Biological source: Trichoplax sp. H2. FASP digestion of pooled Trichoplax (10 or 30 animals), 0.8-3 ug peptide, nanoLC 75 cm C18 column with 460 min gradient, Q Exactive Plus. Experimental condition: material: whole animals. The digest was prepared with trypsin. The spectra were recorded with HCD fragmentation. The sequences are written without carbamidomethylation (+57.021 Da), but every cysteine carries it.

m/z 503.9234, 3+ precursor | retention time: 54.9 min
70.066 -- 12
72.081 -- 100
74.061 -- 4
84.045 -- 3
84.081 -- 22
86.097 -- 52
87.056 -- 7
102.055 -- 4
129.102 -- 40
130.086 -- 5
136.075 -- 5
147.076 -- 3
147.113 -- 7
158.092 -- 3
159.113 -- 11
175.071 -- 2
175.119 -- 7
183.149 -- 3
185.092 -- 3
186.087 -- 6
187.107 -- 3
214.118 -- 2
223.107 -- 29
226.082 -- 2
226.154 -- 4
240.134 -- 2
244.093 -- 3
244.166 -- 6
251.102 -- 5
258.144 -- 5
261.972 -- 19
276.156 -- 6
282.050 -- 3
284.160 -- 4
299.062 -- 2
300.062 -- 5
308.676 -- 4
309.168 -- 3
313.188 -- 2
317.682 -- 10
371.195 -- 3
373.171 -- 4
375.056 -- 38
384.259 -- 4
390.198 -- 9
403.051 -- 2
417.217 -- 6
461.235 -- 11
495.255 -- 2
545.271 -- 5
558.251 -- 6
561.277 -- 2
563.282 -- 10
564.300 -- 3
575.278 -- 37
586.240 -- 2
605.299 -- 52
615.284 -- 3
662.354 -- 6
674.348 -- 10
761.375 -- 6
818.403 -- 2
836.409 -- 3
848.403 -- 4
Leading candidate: SYKPSVSSVNANEK
Chance of being right: 99%
Modified residues: none; Theoretical neutral mass: 1508.7471 Da; Mass error: +0.8 ppm; Matched intensity: 65%; Bond coverage: 10 of 13; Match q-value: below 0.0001; Source protein: Staphylococcal nuclease domain-containing protein 1 (TRIADDRAFT_49990, B3RRQ5); Location: 290-303; Observed mass: 1508.748 Da
What each peak is: {"70.066": "imm(P)", "72.081": "imm(V)", "74.061": "y1++", "84.045": "imm(E-H2O)", "84.081": "imm(K-NH3)", "87.056": "imm(N)", "102.055": "imm(E)", "129.102": "y1-H2O", "130.086": "y1-NH3", "136.075": "imm(Y)", "147.076": "internal SS-CO", "147.113": "y1", "158.092": "internal NA-CO", "159.113": "internal SV-CO", "175.071": "internal SS", "185.092": "internal PS", "186.087": "internal NA", "187.107": "internal SV", "214.118": "internal VN", "223.107": "a2", "226.082": "internal NE-H2O", "226.154": "internal KP", "244.093": "internal NE", "251.102": "b2", "258.144": "y2-H2O", "276.156": "y2", "284.160": "internal PSV", "313.188": "internal KPS", "371.195": "internal PSVS", "373.171": "y3-NH3", "390.198": "y3", "461.235": "y4", "545.271": "b5-H2O", "558.251": "y5-NH3", "563.282": "b5", "575.278": "y5", "662.354": "b6", "674.348": "y6", "761.375": "y7", "818.403": "b8-H2O", "836.409": "b8", "848.403": "y8"}